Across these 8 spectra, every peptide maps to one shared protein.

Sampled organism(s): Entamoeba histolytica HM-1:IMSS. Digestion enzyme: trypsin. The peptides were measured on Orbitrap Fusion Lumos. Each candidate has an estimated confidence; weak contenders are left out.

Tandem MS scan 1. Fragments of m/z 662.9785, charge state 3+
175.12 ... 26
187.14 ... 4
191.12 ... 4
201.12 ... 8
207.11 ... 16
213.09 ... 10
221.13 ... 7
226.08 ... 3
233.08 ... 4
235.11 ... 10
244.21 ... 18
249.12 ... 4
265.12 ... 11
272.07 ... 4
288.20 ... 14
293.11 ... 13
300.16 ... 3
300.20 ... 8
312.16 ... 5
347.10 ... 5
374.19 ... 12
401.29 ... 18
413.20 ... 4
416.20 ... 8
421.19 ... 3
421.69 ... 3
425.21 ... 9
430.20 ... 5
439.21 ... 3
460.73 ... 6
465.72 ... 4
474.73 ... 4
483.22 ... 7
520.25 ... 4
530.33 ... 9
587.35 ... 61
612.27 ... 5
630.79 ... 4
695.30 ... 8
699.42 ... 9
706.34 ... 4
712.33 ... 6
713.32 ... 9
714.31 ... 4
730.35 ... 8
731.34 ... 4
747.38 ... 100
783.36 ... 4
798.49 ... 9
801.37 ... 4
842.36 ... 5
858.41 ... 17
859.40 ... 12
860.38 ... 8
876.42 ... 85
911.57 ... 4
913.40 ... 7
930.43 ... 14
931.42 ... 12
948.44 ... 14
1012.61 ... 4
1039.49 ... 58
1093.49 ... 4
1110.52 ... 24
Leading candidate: QNKEETFAYEC[Carbamidomethyl]GELLR (99%)
Fragment ions:
175.12 y1
207.11 AY-CO internal
221.13 TF-CO internal
226.08 b2-NH3
235.11 AY internal
249.12 TF internal
265.12 YE-CO internal
288.20 y2
293.11 YE internal
300.16 GEL internal
347.10 EC[Carbamidomethyl]G internal
374.19 y6^2+
401.29 y3
430.20 b7-H2O^2+
439.21 b7^2+
465.72 b8-H2O^2+
474.73 b8^2+
483.22 b4-NH3
520.25 y8^2+
530.33 y4
587.35 y5
612.27 b5-NH3
712.33 b6-H2O
713.32 b6-NH3
747.38 y6
858.41 y7-H2O
859.40 b7-H2O
860.38 b7-NH3
876.42 y7
930.43 b8-H2O
931.42 b8-NH3
948.44 b8
1039.49 y8
1093.49 b9-H2O
1110.52 y9

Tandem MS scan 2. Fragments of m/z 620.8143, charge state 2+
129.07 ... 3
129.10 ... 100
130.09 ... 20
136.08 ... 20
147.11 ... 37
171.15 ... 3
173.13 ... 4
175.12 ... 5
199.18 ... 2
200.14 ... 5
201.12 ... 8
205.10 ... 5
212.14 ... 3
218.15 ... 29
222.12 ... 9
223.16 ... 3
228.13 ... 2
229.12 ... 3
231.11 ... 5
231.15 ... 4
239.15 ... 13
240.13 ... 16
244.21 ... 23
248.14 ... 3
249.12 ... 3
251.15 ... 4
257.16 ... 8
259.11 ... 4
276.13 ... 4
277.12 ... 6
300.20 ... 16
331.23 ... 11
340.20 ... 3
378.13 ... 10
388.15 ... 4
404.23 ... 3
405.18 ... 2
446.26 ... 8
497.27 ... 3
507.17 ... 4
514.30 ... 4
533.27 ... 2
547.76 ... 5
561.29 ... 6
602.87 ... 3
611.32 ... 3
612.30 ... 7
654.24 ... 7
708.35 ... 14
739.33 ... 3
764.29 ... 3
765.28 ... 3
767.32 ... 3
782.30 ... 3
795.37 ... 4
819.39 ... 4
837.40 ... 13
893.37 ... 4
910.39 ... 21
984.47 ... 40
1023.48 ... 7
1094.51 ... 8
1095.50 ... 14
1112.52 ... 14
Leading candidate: KQFEFDDIAK (99%)
Fragment ions:
129.10 y1-H2O
130.09 y1-NH3
147.11 y1
200.14 y2-H2O
201.12 y2-NH3
218.15 y2
229.12 DI internal
239.15 b2-H2O
240.13 b2-NH3
248.14 QF-CO internal
249.12 FE-CO internal
257.16 b2
259.11 FE-H2O internal
276.13 QF internal
277.12 FE internal
331.23 y3
378.13 FDD internal
404.23 b3
405.18 QFE internal
446.26 y4
507.17 EFDD internal
533.27 b4
547.76 b9^2+
561.29 y5
612.30 precursor-NH3^2+
708.35 y6
795.37 b6
819.39 y7-H2O
837.40 y7
893.37 b7-NH3
910.39 b7
984.47 y8
1023.48 b8
1094.51 b9
1095.50 y9-NH3
1112.52 y9

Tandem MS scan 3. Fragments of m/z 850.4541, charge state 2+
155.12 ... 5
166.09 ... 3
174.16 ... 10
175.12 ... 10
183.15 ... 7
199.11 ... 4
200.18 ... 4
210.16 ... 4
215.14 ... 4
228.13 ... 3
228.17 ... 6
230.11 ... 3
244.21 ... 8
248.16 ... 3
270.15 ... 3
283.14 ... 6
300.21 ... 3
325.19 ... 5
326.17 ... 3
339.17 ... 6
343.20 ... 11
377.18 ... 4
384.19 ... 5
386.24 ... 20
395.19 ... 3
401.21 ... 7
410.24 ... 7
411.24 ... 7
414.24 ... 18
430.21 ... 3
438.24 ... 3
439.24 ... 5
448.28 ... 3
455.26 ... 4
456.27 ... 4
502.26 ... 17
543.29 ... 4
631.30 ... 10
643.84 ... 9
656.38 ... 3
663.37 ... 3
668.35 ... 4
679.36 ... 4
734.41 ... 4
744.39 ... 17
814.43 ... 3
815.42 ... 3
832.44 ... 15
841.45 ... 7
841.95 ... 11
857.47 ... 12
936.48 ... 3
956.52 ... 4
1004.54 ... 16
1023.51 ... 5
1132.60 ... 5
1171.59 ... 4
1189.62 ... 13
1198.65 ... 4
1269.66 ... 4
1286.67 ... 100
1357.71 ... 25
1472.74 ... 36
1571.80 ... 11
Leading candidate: KVDAPGQFIIETPER (99%)
Fragment ions:
175.12 y1
199.11 TP internal
200.18 a2
210.16 b2-H2O
228.17 b2
283.14 PGQ internal
325.19 b3-H2O
326.17 b3-NH3
343.20 b3
384.19 y3-NH3
386.24 a4
401.21 y3
414.24 b4
430.21 PGQF internal
502.26 y4
543.29 PGQFI internal
631.30 y5
643.84 y11^2+
656.38 PGQFII internal
679.36 y12^2+
744.39 y6
841.45 precursor-H2O^2+
841.95 precursor-NH3^2+
857.47 y7
956.52 b9
1004.54 y8
1132.60 y9
1189.62 y10
1198.65 b11
1269.66 y11-NH3
1286.67 y11
1357.71 y12
1472.74 y13
1571.80 y14

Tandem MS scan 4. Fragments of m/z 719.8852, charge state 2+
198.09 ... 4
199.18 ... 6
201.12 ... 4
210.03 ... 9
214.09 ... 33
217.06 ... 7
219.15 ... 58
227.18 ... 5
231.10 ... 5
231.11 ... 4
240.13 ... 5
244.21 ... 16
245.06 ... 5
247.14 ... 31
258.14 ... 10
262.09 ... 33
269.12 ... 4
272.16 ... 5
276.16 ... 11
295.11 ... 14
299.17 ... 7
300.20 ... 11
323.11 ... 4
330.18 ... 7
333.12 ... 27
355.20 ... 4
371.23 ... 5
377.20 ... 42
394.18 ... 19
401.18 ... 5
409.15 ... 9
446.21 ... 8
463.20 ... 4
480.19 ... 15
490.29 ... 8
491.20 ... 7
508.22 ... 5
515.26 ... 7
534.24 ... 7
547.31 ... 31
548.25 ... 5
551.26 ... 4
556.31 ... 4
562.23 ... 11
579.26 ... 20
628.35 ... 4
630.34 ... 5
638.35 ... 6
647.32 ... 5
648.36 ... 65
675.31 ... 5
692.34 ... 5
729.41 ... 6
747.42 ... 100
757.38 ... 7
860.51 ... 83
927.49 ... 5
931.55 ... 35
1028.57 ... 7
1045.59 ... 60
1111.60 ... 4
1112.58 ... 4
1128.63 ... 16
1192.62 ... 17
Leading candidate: VFM[Oxidation]NAIVTGITEK (99%)
Fragment ions:
201.12 VT internal
219.15 a2
231.10 TE internal
247.14 b2
258.14 y2-H2O
262.09 M[Oxidation]N internal
272.16 TGI internal
276.16 y2
295.11 FM[Oxidation] internal
299.17 NAI internal
330.18 b3-CH4SO
333.12 M[Oxidation]NA internal
371.23 IVTG internal
377.20 y3
394.18 b3
409.15 FM[Oxidation]N internal
446.21 M[Oxidation]NAI internal
480.19 FM[Oxidation]NA internal
490.29 y4
491.20 b4-NH3
508.22 b4
515.26 b5-CH4SO
547.31 y5
551.26 a5
562.23 b5-NH3
579.26 b5
628.35 b6-CH4SO
630.34 y6-H2O
648.36 y6
675.31 b6-NH3
692.34 b6
729.41 y7-H2O
747.42 y7
860.51 y8
931.55 y9
1028.57 y10-NH3
1045.59 y10
1128.63 y11-CH4SO
1192.62 y11

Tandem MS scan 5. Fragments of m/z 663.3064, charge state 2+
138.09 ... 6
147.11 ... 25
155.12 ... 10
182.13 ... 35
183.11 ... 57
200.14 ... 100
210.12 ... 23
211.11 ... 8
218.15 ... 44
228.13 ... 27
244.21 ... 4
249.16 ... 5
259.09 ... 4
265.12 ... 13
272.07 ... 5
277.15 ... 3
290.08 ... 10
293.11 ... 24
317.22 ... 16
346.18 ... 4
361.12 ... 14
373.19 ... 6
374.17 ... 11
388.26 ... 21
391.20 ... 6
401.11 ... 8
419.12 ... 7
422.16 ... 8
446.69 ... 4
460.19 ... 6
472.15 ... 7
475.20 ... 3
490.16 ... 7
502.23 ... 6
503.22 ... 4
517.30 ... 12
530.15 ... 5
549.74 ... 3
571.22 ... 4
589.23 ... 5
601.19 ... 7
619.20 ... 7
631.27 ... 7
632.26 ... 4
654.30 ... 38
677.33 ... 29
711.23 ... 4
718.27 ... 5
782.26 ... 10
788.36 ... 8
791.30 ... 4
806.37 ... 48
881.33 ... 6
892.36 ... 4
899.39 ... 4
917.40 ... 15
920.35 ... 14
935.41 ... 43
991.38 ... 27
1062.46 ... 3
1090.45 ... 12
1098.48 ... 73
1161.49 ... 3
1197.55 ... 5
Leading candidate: QVYEEC[Carbamidomethyl]EAVAK (99%)
Fragment ions:
147.11 y1
200.14 a2
210.12 b2-H2O
211.11 b2-NH3
218.15 y2
228.13 b2
259.09 EE internal
265.12 YE-CO internal
272.07 EC[Carbamidomethyl]-H2O internal
290.08 EC[Carbamidomethyl] internal
293.11 YE internal
317.22 y3
361.12 C[Carbamidomethyl]EA internal
373.19 b3-H2O
374.17 b3-NH3
388.26 y4
391.20 b3
401.11 EEC[Carbamidomethyl]-H2O internal
419.12 EEC[Carbamidomethyl] internal
422.16 YEE internal
460.19 C[Carbamidomethyl]EAV internal
490.16 EC[Carbamidomethyl]EA internal
502.23 b4-H2O
503.22 b4-NH3
517.30 y5
549.74 y9^2+
631.27 b5-H2O
654.30 precursor-H2O^2+
677.33 y6
788.36 y7-H2O
791.30 b6-H2O
806.37 y7
917.40 y8-H2O
920.35 b7-H2O
935.41 y8
991.38 b8-H2O
1090.45 b9-H2O
1098.48 y9
1161.49 b10-H2O
1197.55 y10

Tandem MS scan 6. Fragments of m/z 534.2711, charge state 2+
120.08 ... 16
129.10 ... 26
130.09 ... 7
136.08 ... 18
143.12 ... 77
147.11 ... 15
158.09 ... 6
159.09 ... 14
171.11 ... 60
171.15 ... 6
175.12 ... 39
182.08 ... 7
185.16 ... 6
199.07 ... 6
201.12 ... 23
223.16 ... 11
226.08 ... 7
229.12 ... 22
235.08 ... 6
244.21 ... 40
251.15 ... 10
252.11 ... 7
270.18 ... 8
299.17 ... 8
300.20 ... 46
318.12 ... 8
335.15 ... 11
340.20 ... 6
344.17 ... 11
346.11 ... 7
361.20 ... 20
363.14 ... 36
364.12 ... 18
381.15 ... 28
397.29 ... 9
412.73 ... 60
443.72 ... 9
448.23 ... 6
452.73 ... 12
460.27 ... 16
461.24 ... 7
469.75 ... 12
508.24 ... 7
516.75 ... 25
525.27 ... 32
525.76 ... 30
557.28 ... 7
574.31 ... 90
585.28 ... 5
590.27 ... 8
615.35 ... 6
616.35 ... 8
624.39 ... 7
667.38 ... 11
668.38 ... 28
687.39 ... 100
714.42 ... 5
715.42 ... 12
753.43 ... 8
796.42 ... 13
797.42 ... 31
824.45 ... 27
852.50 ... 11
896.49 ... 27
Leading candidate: ENHLNVWR (99%)
Fragment ions:
158.09 y1-NH3
159.09 W immonium
175.12 y1
223.16 HL-CO internal
226.08 b2-H2O
251.15 HL internal
252.11 NH internal
344.17 y2-NH3
361.20 y2
363.14 b3-H2O
364.12 b3-NH3
381.15 b3
412.73 y6^2+
460.27 y3
461.24 y7-NH3^2+
469.75 y7^2+
525.27 precursor-H2O^2+
525.76 precursor-NH3^2+
557.28 y4-NH3
574.31 y4
590.27 b5-H2O
687.39 y5
824.45 y6

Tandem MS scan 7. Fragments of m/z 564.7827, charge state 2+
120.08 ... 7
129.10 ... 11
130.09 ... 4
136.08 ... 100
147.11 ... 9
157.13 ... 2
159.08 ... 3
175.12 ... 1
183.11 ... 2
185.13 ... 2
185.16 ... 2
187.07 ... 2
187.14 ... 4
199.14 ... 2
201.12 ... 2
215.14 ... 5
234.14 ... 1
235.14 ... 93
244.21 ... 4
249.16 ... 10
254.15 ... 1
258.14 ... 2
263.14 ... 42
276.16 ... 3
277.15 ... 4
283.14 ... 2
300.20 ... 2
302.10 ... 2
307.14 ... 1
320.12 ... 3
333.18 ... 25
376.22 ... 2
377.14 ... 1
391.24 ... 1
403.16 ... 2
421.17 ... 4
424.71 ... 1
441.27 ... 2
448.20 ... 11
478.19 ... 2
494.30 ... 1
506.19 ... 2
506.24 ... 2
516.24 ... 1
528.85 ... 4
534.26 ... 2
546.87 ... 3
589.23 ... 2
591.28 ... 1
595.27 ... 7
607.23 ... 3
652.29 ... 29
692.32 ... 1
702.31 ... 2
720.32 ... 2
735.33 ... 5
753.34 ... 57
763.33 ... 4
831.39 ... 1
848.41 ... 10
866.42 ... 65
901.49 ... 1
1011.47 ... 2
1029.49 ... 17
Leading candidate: VYLTGFDGEK (99%)
Fragment ions:
120.08 F immonium
129.10 y1-H2O
130.09 y1-NH3
136.08 Y immonium
147.11 y1
159.08 TG internal
187.07 GE internal
187.14 LT-CO internal
215.14 LT internal
235.14 a2
249.16 YL-CO internal
258.14 y2-H2O
263.14 b2
276.16 y2
277.15 YL internal
302.10 DGE internal
320.12 GFD internal
333.18 y3
376.22 b3
377.14 GFDG internal
421.17 TGFD internal
424.71 y8-H2O^2+
448.20 y4
506.24 y9-H2O^2+
595.27 y5
652.29 y6
735.33 y7-H2O
753.34 y7
848.41 y8-H2O
866.42 y8
1011.47 y9-H2O
1029.49 y9

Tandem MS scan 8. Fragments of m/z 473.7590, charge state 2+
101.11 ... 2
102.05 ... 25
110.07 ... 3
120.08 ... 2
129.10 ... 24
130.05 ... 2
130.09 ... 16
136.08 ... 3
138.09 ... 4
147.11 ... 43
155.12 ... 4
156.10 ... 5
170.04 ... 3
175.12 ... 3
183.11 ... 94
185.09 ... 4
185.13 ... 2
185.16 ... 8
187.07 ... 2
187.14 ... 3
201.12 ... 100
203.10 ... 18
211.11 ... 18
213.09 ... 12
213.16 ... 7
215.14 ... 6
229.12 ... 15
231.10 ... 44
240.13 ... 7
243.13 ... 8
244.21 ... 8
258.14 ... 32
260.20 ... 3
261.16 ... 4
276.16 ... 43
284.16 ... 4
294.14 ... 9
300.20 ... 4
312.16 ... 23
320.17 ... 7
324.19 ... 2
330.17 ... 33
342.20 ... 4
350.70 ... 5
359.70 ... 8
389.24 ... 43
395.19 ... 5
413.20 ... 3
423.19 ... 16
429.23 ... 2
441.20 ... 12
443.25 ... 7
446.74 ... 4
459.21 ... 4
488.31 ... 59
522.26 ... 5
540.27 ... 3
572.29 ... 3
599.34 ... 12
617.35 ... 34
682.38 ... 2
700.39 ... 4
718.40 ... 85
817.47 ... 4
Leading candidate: EVTEVIEK (99%)
Fragment ions:
101.11 K immonium
102.05 a1
129.10 y1-H2O
130.09 y1-NH3
147.11 y1
185.16 VI-CO internal
201.12 a2
203.10 TE-CO internal
211.11 b2-H2O
213.09 TE-H2O internal
213.16 VI internal
215.14 IE-CO internal
229.12 b2
231.10 TE internal
243.13 IE internal
258.14 y2-H2O
276.16 y2
312.16 b3-H2O
324.19 EVI-H2O internal
330.17 b3
342.20 EVI internal
350.70 y6-H2O^2+
359.70 y6^2+
389.24 y3
429.23 VTEV internal
441.20 b4-H2O
443.25 TEVI internal
459.21 b4
488.31 y4
540.27 b5-H2O
599.34 y5-H2O
617.35 y5
700.39 y6-H2O
718.40 y6
817.47 y7

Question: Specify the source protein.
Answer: Nuclease domain containing protein (EHI_101240, C4M8B5).

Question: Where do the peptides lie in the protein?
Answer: VFMNAIVTGITEK (21-33), QNKEETFAYECGELLR (64-79), KVDAPGQFIIETPER (186-200), KQFEFDDIAK (221-230), QVYEECEAVAK (291-301), EVTEVIEK (618-625), VYLTGFDGEK (641-650), ENHLNVWR (825-832).

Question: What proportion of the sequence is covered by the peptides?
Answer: The peptides include 91 of the 843 residues of the protein (11%).